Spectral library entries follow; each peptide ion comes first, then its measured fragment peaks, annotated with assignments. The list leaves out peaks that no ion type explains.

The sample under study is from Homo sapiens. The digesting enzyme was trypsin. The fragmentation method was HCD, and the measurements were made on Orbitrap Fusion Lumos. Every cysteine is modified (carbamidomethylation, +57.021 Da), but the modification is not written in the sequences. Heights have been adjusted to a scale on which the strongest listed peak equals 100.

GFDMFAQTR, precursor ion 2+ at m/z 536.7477
120.081 80 Imm-F
175.119 30 y1
177.102 73 a2
205.097 33 b2
320.124 61 b3
404.225 15 y3
475.262 63 y4
622.331 99 y5
753.370 43 y6
868.398 100 y7
Confidence: near certain

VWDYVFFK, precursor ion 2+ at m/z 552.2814
120.081 7 Imm-F
129.102 5 y1-H2O
130.086 2 y1-NH3
136.076 4 Imm-Y
147.113 9 y1
159.091 16 Imm-W
251.103 4 internal DY-CO
258.160 35 a2
276.171 2 y2-H2O
279.097 12 internal DY
286.155 20 b2
294.181 21 y2
302.113 7 internal WD
378.166 23 internal DYV
401.181 4 b3
410.206 3 internal YVF
441.249 32 y3
465.177 4 internal WDY
494.234 12 y7-NH3 2+
525.234 11 internal DYVF
540.318 13 y4
564.245 3 b4
703.380 24 y5
800.394 6 y6-H2O
818.407 100 y6
1004.486 55 y7
Confidence: near certain

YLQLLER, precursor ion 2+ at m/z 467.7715
136.075 52 Imm-Y
158.092 2 y1-NH3
175.119 16 y1
199.180 2 internal LL-CO
214.155 3 internal LQ-CO
227.176 2 internal LL
242.150 6 internal LQ
243.133 2 internal LE
249.159 84 a2
277.154 14 b2
287.135 2 y2-NH3
304.161 6 y2
320.692 13 y5-H2O 2+
355.233 2 internal LQL
386.239 2 y6 2+
400.219 3 y3-NH3
405.213 6 b3
417.245 16 y3
530.329 33 y4
640.377 12 y5-H2O
641.361 17 y5-NH3
658.387 100 y5
771.470 13 y6
Confidence: very likely
Next best: YIQILER (long shot)